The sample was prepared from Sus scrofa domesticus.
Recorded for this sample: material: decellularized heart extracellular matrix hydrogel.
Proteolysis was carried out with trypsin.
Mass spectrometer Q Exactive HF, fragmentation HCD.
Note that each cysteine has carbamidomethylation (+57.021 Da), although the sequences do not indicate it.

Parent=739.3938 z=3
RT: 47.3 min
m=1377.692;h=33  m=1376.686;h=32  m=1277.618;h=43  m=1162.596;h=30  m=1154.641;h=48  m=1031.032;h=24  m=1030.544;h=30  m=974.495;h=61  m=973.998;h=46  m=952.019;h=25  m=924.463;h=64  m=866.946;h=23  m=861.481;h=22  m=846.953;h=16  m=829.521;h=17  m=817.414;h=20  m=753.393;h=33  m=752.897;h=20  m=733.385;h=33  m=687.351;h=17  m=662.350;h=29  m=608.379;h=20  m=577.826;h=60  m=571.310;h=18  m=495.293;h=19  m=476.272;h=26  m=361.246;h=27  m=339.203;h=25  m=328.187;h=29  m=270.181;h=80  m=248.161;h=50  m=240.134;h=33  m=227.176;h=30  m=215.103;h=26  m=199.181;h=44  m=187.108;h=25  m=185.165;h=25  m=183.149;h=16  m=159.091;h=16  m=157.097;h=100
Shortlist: {"[+43.0058]-ILVDVEKVDWDKAWDITK": "moderate"}
Observed mass: 2215.160 Da
Peak labels: b1 157.097 | b2 270.181 | y15++ 924.463 | y16++ iso1 974.495 | y2 248.161 | y16++ 973.998 | y10 1277.618 | y11 iso1 1377.692 | y12++ iso1 753.393 | y6 733.385 | y11 1376.686 | y17++ 1030.544 | y9 1162.596 | y5 662.350 | int. LVD 328.187 | y3 361.246 | int. VD 215.103 | y4 476.272 | int. VD-CO 187.108 | y14++ 866.946 | y7 861.481 | y12++ 752.897 | y13++ 817.414 | imm. W 159.091